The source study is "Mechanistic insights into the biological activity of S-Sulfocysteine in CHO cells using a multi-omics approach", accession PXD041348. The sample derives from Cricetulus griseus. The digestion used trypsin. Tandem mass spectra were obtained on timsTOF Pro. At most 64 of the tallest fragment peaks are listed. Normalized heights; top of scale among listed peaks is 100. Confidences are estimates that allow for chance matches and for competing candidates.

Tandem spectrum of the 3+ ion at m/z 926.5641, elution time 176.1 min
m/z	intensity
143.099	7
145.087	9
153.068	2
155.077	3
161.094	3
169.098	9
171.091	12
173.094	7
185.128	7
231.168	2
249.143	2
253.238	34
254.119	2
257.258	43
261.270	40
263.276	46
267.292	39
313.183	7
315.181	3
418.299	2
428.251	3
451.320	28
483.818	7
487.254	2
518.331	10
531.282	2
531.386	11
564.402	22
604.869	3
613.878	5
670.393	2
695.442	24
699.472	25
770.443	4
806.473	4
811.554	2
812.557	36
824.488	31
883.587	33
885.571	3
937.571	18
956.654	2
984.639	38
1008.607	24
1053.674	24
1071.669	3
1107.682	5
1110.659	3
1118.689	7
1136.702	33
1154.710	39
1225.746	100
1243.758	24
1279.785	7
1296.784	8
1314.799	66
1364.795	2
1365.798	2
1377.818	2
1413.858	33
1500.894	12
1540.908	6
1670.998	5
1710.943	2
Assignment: (tmtpro)-IIPAIATSTAAVSGLVALEMIK(tmtpro)
Reliability: very high, 99%
Calculated monoisotopic mass: 2776.6633 Da | Error: +2.6 ppm | Intensity explained: 64% | Bond coverage: 18 of 21 | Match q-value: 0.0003 | Stretches of unproven order: P3-A4, T9-A10, G14-L15
Annotation: 1225.746 (b10-H2O), 1314.799 (b11), 1154.710 (b9-H2O), 984.639 (b7), 812.557 (b5), 883.587 (b6), 1413.858 (b12), 824.488 (y4), 451.320 (y1), 699.472 (b4), 695.442 (y3), 1008.607 (y6), 1053.674 (b8-H2O), 1243.758 (b10), 564.402 (y2), 937.571 (y5), 1500.894 (b13), 531.386 (b2), 169.098 (internal PA), 1296.784 (b11-H2O), 185.128 (internal AI), 1107.682 (y7), 1670.998 (b15), 806.473 (y4-H2O), 1071.669 (b8), 1365.798 (y10 isotope), 1364.795 (y10), 418.299 (b1)